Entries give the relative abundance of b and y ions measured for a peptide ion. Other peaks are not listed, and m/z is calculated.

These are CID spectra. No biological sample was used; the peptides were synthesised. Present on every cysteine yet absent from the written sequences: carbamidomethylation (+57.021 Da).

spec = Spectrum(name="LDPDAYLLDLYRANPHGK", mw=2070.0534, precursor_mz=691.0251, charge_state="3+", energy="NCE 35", mz_array=[229.12, 312.17, 326.17, 390.22, 438.25, 441.20, 471.75, 512.24, 528.29, 552.29, 585.80, 623.33, 642.35, 675.30, 698.89, 760.39, 779.43, 780.42, 788.38, 815.94, 817.41, 865.94, 873.45, 901.47, 921.98, 934.47, 942.49, 962.98, 979.49, 1016.49, 1055.57, 1129.58, 1170.60, 1283.69, 1292.64, 1519.78], intensity_array=[4, 1, 1, 1, 1, 1, 1, 2, 2, 1, 3, 1, 4, 2, 4, 1, 1, 9, 2, 7, 3, 3, 6, 1, 100, 1, 1, 1, 5, 1, 1, 1, 1, 1, 1, 1], ann=["b2", "y6²⁺", "b3", "y7²⁺", "y4", "b4", "y8²⁺", "b5", "y9²⁺", "y5", "y10²⁺", "y6", "y11²⁺", "b6", "y12²⁺", "b13²⁺", "y7", "y13²⁺", "b7", "y14²⁺", "b14²⁺", "b15²⁺", "y15²⁺", "b8", "y16²⁺", "b16²⁺", "y8", "b17²⁺", "y17²⁺", "b9", "y9", "b10", "y10", "y11", "b11", "b13"])

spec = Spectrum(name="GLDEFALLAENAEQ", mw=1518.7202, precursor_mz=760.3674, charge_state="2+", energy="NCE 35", mz_array=[276.12, 286.14, 347.16, 415.18, 461.20, 562.25, 590.24, 633.29, 661.28, 746.37, 774.36, 859.46, 887.45, 930.49, 958.48, 1059.54, 1105.55, 1173.58, 1234.59, 1244.62, 1373.66], intensity_array=[2, 1, 1, 3, 9, 5, 24, 18, 100, 48, 60, 98, 29, 29, 13, 15, 8, 7, 1, 4, 15], ann=["y2", "b3", "y3", "b4", "y4", "b5", "y5", "b6", "y6", "b7", "y7", "b8", "y8", "b9", "y9", "b10", "y10", "b11", "y11", "b12", "b13"])

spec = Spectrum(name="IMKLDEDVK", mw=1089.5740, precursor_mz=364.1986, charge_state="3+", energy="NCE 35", mz_array=[147.11, 181.11, 187.12, 243.66, 245.13, 245.63, 246.18, 301.17, 303.14, 359.68, 361.21, 365.69, 373.23, 423.21, 423.73, 472.74, 486.31, 489.25, 490.25, 601.34, 605.28, 718.36, 730.38, 845.41, 846.46], intensity_array=[4, 1, 1, 1, 8, 8, 60, 3, 1, 1, 1, 1, 1, 100, 100, 1, 1, 62, 53, 18, 1, 5, 1, 1, 1], ann=["y1", "y3²⁺", "b3²⁺", "b4²⁺", "b2", "y4²⁺", "y2", "b5²⁺", "y5²⁺", "y6²⁺", "y3", "b6²⁺", "b3", "b7²⁺", "y7²⁺", "b8²⁺", "b4", "y8²⁺", "y4", "b5", "y5", "y6", "b6", "b7", "y7"])

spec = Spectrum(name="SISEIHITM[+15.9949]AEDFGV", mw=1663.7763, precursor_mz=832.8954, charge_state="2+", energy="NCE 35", mz_array=[288.16, 322.18, 390.72, 417.20, 437.20, 441.24, 514.76, 530.28, 550.28, 566.25, 568.26, 614.80, 624.80, 637.28, 667.34, 672.31, 689.32, 732.84, 745.85, 774.36, 780.43, 784.32, 789.38, 881.47, 885.37, 998.45, 1028.51, 1099.55, 1135.51, 1228.59, 1248.59, 1343.61, 1377.64, 1464.67, 1490.68, 1547.70], intensity_array=[1, 9, 1, 3, 15, 1, 3, 3, 4, 8, 3, 17, 1, 16, 8, 100, 10, 22, 79, 84, 15, 13, 5, 16, 8, 2, 29, 20, 7, 70, 2, 46, 3, 2, 4, 1], ann=["b3", "y3", "b7²⁺", "b4", "y4", "b8²⁺", "b9²⁺", "b5", "b10²⁺", "y5", "y10²⁺", "b11²⁺", "y11²⁺", "y6", "b6", "b12²⁺", "y12²⁺", "y13²⁺", "b13²⁺", "b14²⁺", "b7", "y7", "y14²⁺", "b8", "y8", "y9", "b9", "b10", "y10", "b11", "y11", "b12", "y12", "y13", "b13", "b14"])

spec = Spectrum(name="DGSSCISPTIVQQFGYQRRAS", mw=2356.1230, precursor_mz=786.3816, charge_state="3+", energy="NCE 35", mz_array=[245.15, 260.09, 333.19, 347.12, 419.22, 489.29, 492.75, 507.15, 617.35, 620.23, 670.35, 707.27, 726.89, 777.41, 780.41, 804.32, 825.94, 837.43, 869.46, 926.00, 984.50, 1006.01, 1018.45, 1049.53, 1091.03, 1093.04, 1112.56, 1117.52, 1121.56, 1126.55, 1240.62, 1245.58, 1339.69, 1553.82], intensity_array=[1, 1, 1, 1, 1, 3, 1, 3, 1, 3, 2, 3, 2, 7, 1, 1, 18, 1, 100, 29, 1, 30, 1, 22, 1, 1, 1, 1, 1, 1, 1, 1, 1, 1], ann=["y4²⁺", "b3", "y3", "b4", "y7²⁺", "y4", "y8²⁺", "b5", "y5", "b6", "y11²⁺", "b7", "y12²⁺", "y13²⁺", "y6", "b8", "y14²⁺", "y7", "y15²⁺", "y16²⁺", "y8", "y17²⁺", "b10", "y18²⁺", "b19²⁺", "y19²⁺", "y9", "b11", "y20²⁺", "b20²⁺", "y10", "b12", "y11", "y13"])

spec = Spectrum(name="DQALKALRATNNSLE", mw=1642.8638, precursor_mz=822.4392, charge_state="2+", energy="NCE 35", mz_array=[244.09, 261.14, 315.13, 348.18, 370.72, 428.21, 448.77, 452.73, 462.22, 484.29, 509.27, 534.81, 556.31, 576.26, 591.83, 608.84, 627.35, 648.85, 665.38, 677.31, 692.37, 700.90, 740.43, 748.35, 748.91, 764.93, 896.53, 904.45, 967.57, 1017.53, 1068.62, 1088.57, 1182.66, 1216.66, 1296.70, 1329.75, 1383.73, 1400.79, 1496.82], intensity_array=[13, 2, 48, 1, 1, 16, 1, 1, 3, 1, 1, 2, 5, 5, 14, 9, 29, 20, 10, 10, 45, 23, 59, 18, 76, 67, 29, 45, 20, 50, 19, 100, 22, 49, 4, 9, 3, 6, 1], ann=["b2", "y2", "b3", "y3", "b7²⁺", "b4", "b8²⁺", "y8²⁺", "y4", "b9²⁺", "y9²⁺", "b10²⁺", "b5", "y5", "b11²⁺", "y11²⁺", "b6", "b12²⁺", "y12²⁺", "y6", "b13²⁺", "y13²⁺", "b7", "y7", "b14²⁺", "y14²⁺", "b8", "y8", "b9", "y9", "b10", "y10", "b11", "y11", "b12", "y12", "b13", "y13", "b14"])

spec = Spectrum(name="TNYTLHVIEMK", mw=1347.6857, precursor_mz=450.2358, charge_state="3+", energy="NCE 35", mz_array=[147.11, 216.10, 278.15, 310.18, 365.68, 378.71, 379.16, 407.20, 415.21, 435.25, 471.76, 480.21, 485.77, 520.28, 536.28, 567.30, 593.29, 601.80, 619.35, 624.33, 730.35, 756.41, 829.42, 869.49, 942.50, 970.54, 1071.55], intensity_array=[1, 20, 25, 1, 3, 11, 11, 2, 2, 28, 1, 1, 24, 4, 11, 100, 1, 1, 5, 32, 1, 1, 1, 1, 1, 1, 1], ann=["y1", "b2", "y2", "y5²⁺", "b6²⁺", "y6²⁺", "b3", "y3", "b7²⁺", "y7²⁺", "b8²⁺", "b4", "y8²⁺", "y4", "b9²⁺", "y9²⁺", "b5", "b10²⁺", "y5", "y10²⁺", "b6", "y6", "b7", "y7", "b8", "y8", "b9"])